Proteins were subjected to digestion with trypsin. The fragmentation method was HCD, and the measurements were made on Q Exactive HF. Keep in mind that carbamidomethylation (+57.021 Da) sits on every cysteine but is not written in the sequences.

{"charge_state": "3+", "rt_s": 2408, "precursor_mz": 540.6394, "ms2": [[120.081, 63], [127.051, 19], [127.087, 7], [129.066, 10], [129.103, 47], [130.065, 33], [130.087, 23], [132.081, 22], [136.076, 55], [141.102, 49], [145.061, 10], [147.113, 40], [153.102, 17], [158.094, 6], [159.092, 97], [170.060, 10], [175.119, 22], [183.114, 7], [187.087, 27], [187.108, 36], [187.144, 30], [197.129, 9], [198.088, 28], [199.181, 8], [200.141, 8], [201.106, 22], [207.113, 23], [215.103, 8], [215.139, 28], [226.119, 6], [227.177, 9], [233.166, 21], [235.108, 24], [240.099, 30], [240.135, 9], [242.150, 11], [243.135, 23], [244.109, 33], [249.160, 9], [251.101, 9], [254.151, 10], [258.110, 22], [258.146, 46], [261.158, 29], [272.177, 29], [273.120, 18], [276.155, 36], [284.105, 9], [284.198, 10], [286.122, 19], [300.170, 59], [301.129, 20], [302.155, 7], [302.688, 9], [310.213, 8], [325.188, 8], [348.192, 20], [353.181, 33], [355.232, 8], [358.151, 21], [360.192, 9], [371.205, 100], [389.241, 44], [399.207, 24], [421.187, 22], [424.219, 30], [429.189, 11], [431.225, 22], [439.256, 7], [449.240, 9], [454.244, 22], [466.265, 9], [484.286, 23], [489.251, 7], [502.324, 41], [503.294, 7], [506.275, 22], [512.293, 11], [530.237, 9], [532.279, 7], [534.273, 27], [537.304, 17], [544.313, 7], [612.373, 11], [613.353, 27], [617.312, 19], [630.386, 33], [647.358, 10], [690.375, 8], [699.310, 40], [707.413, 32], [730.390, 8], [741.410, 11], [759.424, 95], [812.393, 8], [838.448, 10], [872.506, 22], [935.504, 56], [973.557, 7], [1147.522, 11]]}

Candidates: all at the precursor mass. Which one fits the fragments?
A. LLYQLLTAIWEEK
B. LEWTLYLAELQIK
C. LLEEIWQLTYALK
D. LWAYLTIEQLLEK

D - LWAYLTIEQLLEK. Looking at matched b and y ions, we get 3 for A, 3 for B, 2 for C and 12 for D.

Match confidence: near certain
Peaks accounted for: 129.103 y1-H2O, 130.065 y2-NH3^2+, 130.087 y1-NH3, 136.076 Y immonium, 147.113 y1, 159.092 W immonium, 258.146 y2-H2O, 272.177 a2, 276.155 y2, 300.170 b2, 348.192 internal AYL, 355.232 internal QLL, 371.205 b3, 389.241 y3, 421.187 internal WAY, 449.240 internal AYLT, 502.324 y4, 506.275 a4, 534.273 b4, 612.373 y5-H2O, 613.353 y5-NH3, 630.386 y5, 647.358 b5, 730.390 b6-H2O, 741.410 y6-H2O, 759.424 y6, 872.506 y7, 973.557 y8